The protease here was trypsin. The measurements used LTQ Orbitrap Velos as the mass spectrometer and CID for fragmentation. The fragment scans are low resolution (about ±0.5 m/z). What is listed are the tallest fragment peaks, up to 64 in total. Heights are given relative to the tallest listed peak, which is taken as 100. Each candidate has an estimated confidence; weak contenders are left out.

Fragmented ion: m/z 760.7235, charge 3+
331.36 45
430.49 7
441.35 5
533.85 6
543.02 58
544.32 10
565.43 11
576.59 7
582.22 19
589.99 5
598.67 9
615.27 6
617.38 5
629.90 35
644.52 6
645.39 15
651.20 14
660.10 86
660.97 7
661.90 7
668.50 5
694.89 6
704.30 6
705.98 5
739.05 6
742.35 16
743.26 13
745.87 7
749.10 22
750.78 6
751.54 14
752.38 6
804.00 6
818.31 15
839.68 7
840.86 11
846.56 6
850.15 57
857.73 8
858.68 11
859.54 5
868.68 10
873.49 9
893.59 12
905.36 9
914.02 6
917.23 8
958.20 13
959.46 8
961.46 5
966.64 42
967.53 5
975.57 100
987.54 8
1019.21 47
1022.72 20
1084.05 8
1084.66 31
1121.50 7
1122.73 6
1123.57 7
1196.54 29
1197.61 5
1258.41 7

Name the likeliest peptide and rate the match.
DKPLQPTIEC(pam)PNDLTNVPSK 90%

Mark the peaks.
331.36,y3
430.49,y4
543.02,y10²⁺
544.32,y5
565.43,b5-NH3
582.22,b5
589.99,b10-H2O²⁺
629.90,y11²⁺
645.39,y6
818.31,b14²⁺
850.15,y15²⁺
873.49,y8
893.59,b8
914.02,y16²⁺
966.64,b17-H2O²⁺
975.57,b17²⁺
987.54,y9
1019.21,y18²⁺
1022.72,b9
1084.66,y10
1196.54,b10
1197.61,b10+i